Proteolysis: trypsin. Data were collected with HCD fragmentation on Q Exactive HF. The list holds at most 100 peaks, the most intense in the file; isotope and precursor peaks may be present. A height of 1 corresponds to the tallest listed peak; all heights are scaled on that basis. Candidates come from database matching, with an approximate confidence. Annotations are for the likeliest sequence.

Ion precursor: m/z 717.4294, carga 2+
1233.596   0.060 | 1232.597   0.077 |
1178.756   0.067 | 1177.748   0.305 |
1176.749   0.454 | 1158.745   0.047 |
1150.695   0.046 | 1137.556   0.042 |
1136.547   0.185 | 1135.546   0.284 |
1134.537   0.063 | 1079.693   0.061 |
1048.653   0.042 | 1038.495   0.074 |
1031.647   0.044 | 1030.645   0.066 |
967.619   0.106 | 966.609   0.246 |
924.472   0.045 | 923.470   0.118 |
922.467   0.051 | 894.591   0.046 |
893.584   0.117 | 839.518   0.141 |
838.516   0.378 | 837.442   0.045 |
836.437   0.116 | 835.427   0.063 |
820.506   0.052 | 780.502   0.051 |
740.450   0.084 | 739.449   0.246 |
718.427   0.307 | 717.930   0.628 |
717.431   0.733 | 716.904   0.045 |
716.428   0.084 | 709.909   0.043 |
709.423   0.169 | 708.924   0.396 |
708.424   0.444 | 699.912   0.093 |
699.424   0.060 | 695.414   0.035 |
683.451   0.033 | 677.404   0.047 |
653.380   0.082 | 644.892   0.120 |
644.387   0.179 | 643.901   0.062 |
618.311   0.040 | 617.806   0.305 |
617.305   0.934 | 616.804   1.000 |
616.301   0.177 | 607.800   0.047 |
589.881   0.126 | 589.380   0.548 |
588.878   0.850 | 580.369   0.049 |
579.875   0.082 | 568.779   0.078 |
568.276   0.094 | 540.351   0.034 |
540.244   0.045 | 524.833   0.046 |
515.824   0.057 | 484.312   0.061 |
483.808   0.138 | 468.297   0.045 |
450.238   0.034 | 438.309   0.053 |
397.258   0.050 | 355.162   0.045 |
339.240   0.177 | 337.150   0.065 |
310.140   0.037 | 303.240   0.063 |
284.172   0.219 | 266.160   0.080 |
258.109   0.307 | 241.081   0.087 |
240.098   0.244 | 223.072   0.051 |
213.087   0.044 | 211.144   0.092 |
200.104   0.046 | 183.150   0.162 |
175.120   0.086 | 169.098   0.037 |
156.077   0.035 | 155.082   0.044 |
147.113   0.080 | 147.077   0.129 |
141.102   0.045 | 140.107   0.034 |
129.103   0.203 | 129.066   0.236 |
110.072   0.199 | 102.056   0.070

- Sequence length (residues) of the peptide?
  The peptide has 12 residues.

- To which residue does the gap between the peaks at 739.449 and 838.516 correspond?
  The step is 99.067; valine (V) has residue mass 99.068 and matches it.

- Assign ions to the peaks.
  147.113: y1 | 284.172: y2 | 397.258: y3 | 468.297: y4 | 739.449: y6 | 838.516: y7 | 966.609: y8 | 483.808: y8++ | 1079.693: y9 | 540.351: y9++ | 1176.749: y10 | 588.878: y10++ | 258.109: b2 | 355.162: b3 | 695.414: b6 | 1150.695: b10 | 129.103: y1-H2O | 266.160: y2-H2O | 820.506: y7-H2O | 1158.745: y10-H2O | 579.875: y10-H2O++ | 580.369: y10-NH3++ | 643.901: y11-H2O++ | 240.098: b2-H2O | 241.081: b2-NH3 | 337.150: b3-H2O | 450.238: b4-H2O | 677.404: b6-H2O | 102.056: a1 | 708.424: p-H2O++ | 717.431: p++ | 183.150: PL-CO internal | 211.144: PL internal | 339.240: PLK internal | 438.309: PLKV internal | 110.072: imm H | 484.312: y8++ iso1 | 589.380: y10++ iso1 | 589.881: y10++ iso2 | 708.924: p-H2O++ iso1 | 709.423: p-H2O++ iso2 | 717.930: p++ iso1 | 718.427: p++ iso2 | 740.450: y6 iso1 | 839.518: y7 iso1 | 967.619: y8 iso1 | 1177.748: y10 iso1 | 1178.756: y10 iso2

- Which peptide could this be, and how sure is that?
  EQPLKVSK(+56.03)ALHK
Certainty: 90%

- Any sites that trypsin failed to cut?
  1, located after K5.

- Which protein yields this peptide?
  Alpha-1-antiproteinase (SERPINA1, P34955, Bos taurus), residues 346 to 357.

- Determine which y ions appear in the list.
  y1, y2, y3, y4, y6, y7, y8, y9 and y10.

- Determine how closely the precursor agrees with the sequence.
  The theoretical m/z is 717.4274, which gives an error of +2.8 ppm.